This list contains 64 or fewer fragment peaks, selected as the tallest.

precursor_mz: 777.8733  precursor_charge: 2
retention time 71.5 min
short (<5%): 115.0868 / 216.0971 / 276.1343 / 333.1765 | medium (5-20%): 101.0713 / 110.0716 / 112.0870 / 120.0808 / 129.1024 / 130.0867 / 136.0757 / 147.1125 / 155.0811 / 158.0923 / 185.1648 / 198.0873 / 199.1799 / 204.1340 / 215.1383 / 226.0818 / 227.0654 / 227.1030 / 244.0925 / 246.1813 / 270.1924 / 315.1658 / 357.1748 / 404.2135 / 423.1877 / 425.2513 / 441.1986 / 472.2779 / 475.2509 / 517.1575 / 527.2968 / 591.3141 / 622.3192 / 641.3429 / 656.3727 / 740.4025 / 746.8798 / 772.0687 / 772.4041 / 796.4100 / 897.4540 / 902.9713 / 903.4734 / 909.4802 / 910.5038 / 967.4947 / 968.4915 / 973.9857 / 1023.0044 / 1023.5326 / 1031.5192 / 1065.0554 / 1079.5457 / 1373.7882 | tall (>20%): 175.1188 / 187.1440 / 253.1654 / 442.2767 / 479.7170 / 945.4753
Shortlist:
1) QDLTEAFQFAAEGK | secure, 99%
Mods: none | Calculated mass: 1553.7362 Da | Bond coverage: 10 of 13 | Order not shown by the fragments: Q1-D2, T4-E5, F7-Q8
Fragment ions: 101.0713 [a1] | 120.0808 [imm. F] | 129.1024 [y1-H2O] | 130.0867 [y1-NH3] | 147.1125 [y1] | 204.1340 [y2] | 216.0971 [a2] | 226.0818 [b2-H2O] | 227.0654 [b2-NH3] | 244.0925 [b2] | 315.1658 [y3-H2O] | 333.1765 [y3] | 357.1748 [b3] | 404.2135 [y4] | 441.1986 [b4-NH3] | 475.2509 [y5] | 622.3192 [y6] | 897.4540 [y8] | 968.4915 [y9]

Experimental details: The protein sample was treated with trypsin for digestion. Acquired on Q Exactive HF with HCD.